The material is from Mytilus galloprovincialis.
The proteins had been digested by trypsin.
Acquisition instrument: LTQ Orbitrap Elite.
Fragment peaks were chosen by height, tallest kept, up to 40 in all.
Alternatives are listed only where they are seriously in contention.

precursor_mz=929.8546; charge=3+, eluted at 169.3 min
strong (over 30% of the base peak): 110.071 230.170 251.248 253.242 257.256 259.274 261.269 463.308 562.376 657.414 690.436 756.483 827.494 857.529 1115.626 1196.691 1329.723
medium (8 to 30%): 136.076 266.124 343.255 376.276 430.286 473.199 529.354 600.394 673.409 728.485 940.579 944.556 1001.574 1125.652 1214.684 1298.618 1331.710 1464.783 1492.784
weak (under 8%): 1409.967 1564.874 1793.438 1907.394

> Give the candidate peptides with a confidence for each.
[+229.1629]-ISVAGVTSGNVDYVANAIHQVSK[+229.1629]
Conf.: very high, 99%

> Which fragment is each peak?
376.276: y1, 463.308: y2, 562.376: y3, 690.436: y4, 827.494: y5, 940.579: y6, 1125.652: y8, 1196.691: y9, 343.255: b1, 430.286: b2, 529.354: b3, 600.394: b4, 657.414: b5, 756.483: b6, 857.529: b7, 944.556: b8, 1001.574: b9, 1115.626: b10, 1214.684: b11, 1329.723: b12, 1492.784: b13, 673.409: y4-NH3, 728.485: a6, 1464.783: a13, 266.124: internal HQ, 110.071: immonium H, 136.076: immonium Y, 230.170: cleaved tag

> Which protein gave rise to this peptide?
Aspartate aminotransferase (MGAL_10B071831, A0A8B6G9A0), residues 406 to 428.